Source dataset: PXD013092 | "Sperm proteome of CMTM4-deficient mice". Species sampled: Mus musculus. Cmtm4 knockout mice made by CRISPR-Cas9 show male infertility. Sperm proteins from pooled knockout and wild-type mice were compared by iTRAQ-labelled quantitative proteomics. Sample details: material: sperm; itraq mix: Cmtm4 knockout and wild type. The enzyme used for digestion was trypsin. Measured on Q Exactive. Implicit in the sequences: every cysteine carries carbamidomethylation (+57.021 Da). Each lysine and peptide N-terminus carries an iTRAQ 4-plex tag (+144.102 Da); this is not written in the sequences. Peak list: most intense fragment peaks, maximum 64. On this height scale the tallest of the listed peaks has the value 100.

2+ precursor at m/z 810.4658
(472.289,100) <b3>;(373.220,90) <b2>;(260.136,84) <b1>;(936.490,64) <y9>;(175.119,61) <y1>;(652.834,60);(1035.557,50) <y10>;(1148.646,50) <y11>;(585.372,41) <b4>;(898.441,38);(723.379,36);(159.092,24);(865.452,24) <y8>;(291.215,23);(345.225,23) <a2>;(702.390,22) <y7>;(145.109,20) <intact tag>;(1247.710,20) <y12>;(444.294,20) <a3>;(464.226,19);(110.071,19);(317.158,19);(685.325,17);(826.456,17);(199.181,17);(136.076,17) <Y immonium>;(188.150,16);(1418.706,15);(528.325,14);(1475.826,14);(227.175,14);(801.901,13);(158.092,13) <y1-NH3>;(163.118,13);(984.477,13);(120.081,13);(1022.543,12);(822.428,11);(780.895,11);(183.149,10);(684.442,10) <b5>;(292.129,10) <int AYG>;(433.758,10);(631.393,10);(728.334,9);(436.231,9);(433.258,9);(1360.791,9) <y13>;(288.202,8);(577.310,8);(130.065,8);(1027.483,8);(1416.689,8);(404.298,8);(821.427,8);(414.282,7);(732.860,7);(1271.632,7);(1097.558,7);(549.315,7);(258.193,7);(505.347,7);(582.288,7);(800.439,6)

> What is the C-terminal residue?
That is arginine (R).

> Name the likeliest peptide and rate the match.
- DIVLVAYGALGTQR	99%